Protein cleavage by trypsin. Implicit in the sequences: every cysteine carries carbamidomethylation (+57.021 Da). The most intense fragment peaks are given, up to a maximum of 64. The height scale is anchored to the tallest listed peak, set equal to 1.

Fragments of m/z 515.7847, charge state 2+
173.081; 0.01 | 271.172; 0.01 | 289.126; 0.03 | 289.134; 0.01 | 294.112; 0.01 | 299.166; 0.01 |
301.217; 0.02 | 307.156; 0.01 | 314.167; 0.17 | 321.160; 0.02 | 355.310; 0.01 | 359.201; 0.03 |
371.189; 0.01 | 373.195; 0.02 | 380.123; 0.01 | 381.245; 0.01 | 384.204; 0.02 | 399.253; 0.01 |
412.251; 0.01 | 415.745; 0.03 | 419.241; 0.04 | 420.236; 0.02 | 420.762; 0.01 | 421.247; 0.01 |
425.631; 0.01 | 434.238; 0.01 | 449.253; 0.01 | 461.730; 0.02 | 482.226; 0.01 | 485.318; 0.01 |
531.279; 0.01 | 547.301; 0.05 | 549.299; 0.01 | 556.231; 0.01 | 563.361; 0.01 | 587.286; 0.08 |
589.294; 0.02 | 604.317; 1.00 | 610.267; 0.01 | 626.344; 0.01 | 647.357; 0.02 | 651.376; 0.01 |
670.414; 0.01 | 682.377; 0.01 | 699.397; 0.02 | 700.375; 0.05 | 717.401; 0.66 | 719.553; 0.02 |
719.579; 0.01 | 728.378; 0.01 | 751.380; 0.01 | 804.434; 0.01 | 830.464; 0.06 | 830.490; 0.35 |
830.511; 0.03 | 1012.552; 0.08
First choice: AELLGQIMR, probability 0.99
Formula: C44H79N13O13S
Monoisotopic mass: 1029.5641 Da
Precursor mass error: -9.0 ppm
Bonds covered: 5 of 8
Precursor neutral mass: 1029.555 Da
Annotated peaks: 419.241 [y3]; 547.301 [y4]; 604.317 [y5]; 717.401 [y6]; 359.201 [y6++]; 830.490 [y7]; 415.745 [y7++]; 314.167 [b3]; 289.134 [y2-NH3]; 587.286 [y5-NH3]; 700.375 [y6-NH3]; 299.166 [internal LGQ]; 412.251 [internal LLGQ]